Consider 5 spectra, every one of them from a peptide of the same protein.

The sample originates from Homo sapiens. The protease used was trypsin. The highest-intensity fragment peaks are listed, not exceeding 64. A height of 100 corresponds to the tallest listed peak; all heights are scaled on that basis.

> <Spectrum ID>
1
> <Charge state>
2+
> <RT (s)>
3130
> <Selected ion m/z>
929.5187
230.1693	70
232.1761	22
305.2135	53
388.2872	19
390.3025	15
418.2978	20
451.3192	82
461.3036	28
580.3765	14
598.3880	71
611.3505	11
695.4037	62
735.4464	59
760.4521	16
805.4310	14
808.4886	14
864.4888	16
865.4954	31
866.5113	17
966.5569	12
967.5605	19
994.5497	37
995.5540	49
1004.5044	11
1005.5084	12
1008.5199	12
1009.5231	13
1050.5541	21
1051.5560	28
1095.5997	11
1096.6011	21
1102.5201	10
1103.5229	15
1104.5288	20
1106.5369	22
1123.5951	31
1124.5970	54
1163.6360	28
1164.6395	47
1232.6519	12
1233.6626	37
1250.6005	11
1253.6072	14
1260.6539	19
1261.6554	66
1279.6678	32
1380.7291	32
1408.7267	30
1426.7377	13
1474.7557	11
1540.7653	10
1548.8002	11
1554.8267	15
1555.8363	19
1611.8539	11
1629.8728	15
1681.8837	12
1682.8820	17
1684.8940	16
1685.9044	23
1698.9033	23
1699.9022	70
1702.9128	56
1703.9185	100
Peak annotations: y1 +K(tmtpro) 451.3192, y2 +F 598.3880, y3 +H 735.4464, y4 +E 864.4888, y6 +GE 1050.5541, y7 +L 1163.6360, b2 +FK(tmtpro) 580.3765, b3 +D 695.4037, b4 +L 808.4886, b6 +GE 994.5497, b7 +E 1123.5951, b8 +H 1260.6539, a6 966.5569, a7 1095.5997, a8 1232.6519, cleaved tag 305.2135, y6+i 1051.5560
Interpretation: FK(tmtpro)DLGEEHFK(tmtpro), 99%

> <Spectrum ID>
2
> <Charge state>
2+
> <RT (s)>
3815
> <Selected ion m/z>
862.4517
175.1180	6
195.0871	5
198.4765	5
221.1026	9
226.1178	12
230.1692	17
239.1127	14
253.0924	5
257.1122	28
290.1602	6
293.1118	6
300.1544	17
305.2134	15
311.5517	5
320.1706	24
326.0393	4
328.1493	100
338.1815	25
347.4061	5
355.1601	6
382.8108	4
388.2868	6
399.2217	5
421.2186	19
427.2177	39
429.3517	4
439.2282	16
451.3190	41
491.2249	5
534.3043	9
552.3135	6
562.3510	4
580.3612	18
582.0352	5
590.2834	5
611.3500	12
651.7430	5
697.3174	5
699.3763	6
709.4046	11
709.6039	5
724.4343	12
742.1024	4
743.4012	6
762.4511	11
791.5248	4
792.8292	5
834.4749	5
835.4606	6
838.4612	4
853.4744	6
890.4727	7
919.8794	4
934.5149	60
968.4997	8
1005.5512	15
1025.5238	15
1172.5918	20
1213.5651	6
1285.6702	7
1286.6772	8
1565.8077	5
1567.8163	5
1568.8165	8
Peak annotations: y1 +K(tmtpro) 451.3190, y2 +C(cam) 611.3500, y3 +L 724.4343, y4 +E 853.4744, y5 +D 968.4997, y6 +G 1025.5238, y7 +F 1172.5918, y8 +L 1285.6702, b3 +SLH 338.1815, b4 +T 439.2282, b5 +L 552.3135, b6 +F 699.3763, y4-18 835.4606, b3-18 320.1706, b4-18 421.2186, b5-18 534.3043, cleaved tag 305.2134, y8+i 1286.6772
Interpretation: SLHTLFGDELC(cam)K(tmtpro), 99%

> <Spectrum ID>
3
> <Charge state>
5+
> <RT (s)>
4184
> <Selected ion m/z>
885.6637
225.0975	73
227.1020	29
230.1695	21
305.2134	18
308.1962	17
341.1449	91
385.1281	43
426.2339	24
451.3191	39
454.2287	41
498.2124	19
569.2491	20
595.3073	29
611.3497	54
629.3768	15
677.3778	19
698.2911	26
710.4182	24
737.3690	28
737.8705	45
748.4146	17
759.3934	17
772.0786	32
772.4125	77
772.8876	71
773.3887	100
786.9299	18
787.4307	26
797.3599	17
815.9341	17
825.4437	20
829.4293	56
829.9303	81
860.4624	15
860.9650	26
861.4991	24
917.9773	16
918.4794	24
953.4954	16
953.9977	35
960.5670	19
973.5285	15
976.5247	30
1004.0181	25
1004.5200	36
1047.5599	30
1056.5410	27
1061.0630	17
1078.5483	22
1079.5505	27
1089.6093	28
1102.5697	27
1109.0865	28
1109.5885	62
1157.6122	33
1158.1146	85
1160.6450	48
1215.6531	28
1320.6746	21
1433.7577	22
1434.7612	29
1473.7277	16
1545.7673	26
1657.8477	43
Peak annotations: y1 +K(tmtpro) 451.3191, y2 +C(cam) 611.3497, y3 +V 710.4182, y4 +D 825.4437, y5^2 +K(tmtpro) 629.3768, y8^2 +AED 786.9299, y9^2 +F 860.4624, y10^2 +D 917.9773, y11^2 +A 953.4954, y12^2 +T 1004.0181, y14^2 +PL 1109.0865, y15^2 +P 1157.6122, y15^3 772.0786, b2 +SH 225.0975, b3 +C(cam) 385.1281, b4 +I 498.2124, b5 +A 569.2491, b6 +E 698.2911, b7 +V 797.3599, b10 +EK(tmtpro)D 1473.7277, b10^2 737.3690, b11^2 +A 772.8876, b12 +I 1657.8477, b12^2 829.4293, LPP internal 308.1962, PEN internal 341.1449, IPEN internal 454.2287, PPLTAD internal 595.3073, EK(tmtpro)D internal 677.3778, EK(tmtpro)DA internal 748.4146, cleaved tag 305.2134, b10^2+i 737.8705, y15^3+i 772.4125, b11^2+i 773.3887, y8^2+i 787.4307, b12^2+i 829.9303, y9^2+i 860.9650, y10^2+i 918.4794, y11^2+i 953.9977, y12^2+i 1004.5200, y14^2+i 1109.5885, y15^2+i 1158.1146
Interpretation: SHC(cam)IAEVEK(tmtpro)DAIPENLPPLTADFAEDK(tmtpro)DVC(cam)K(tmtpro), 99%

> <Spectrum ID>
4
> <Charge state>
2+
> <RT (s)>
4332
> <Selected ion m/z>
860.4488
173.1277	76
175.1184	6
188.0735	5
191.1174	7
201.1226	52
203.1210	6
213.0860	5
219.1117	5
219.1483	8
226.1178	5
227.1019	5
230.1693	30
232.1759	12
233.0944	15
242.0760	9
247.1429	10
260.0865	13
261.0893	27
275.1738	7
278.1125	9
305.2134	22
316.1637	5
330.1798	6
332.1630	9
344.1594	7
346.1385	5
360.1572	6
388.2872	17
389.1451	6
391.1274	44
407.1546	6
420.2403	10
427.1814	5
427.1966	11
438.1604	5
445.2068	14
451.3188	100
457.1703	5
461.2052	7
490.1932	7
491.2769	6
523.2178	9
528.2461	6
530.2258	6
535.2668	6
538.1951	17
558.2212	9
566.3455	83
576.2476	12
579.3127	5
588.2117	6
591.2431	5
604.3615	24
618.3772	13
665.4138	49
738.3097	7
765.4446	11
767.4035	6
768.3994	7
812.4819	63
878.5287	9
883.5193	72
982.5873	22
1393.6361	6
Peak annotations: y1 +K(tmtpro) 451.3188, y2 +D 566.3455, y3 +V 665.4138, y4 +F 812.4819, y5 +A 883.5193, y6 +V 982.5873, b2 +TV 201.1226, b5 +M(ox)EN 591.2431, b6 +F 738.3097, a2 173.1277, AF-28 internal 191.1174, AF internal 219.1117, FV-28 internal 219.1483, FV internal 247.1429, M(ox)EN internal 391.1274, VM(ox)EN internal 490.1932, M(ox)ENF internal 538.1951, cleaved tag 305.2134
Interpretation: TVM(ox)ENFVAFVDK(tmtpro), 99%

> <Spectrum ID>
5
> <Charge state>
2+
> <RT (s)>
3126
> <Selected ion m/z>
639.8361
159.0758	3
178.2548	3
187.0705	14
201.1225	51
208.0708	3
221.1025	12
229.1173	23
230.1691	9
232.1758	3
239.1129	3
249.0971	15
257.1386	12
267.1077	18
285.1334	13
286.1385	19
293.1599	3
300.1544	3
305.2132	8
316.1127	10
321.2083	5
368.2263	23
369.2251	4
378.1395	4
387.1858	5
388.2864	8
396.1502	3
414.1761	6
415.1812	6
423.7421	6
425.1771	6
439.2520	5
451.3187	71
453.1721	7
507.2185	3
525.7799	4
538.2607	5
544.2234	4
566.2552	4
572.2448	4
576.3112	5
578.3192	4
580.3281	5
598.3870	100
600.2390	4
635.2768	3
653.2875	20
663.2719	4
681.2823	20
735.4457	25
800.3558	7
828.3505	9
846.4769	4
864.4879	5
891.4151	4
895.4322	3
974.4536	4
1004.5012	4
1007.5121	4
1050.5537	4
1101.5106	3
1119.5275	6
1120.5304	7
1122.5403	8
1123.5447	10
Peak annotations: y1 +K(tmtpro) 451.3187, y2 +F 598.3870, y3 +H 735.4457, y4 +E 864.4879, y6 +GE 1050.5537, y6^2 525.7799, b2 +DL 229.1173, b3 +G 286.1385, b4 +E 415.1812, b5 +E 544.2234, b6 +H 681.2823, b7 +F 828.3505, y4-18 846.4769, y4-18^2 423.7421, b6-18 663.2719, a2 201.1225, a4 387.1858, a6 653.2875, a7 800.3558, GE-28 internal 159.0758, GE internal 187.0705, EH-28 internal 239.1129, EH-18 internal 249.0971, HF-28 internal 257.1386, EH internal 267.1077, HF internal 285.1334, LGE internal 300.1544, GEE internal 316.1127, EEH-18 internal 378.1395, EEH internal 396.1502, EHF internal 414.1761, GEEH internal 453.1721, cleaved tag 305.2132
Interpretation: DLGEEHFK(tmtpro), 99%

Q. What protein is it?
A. Albumin (ALB, P02769, Bos taurus).

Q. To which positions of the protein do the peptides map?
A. FKDLGEEHFK (35-44), DLGEEHFK (37-44), SLHTLFGDELCK (89-100), SHCIAEVEKDAIPENLPPLTADFAEDKDVCK (310-340), TVMENFVAFVDK (569-580).

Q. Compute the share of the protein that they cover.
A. In residues: 65 of 607, or 11%.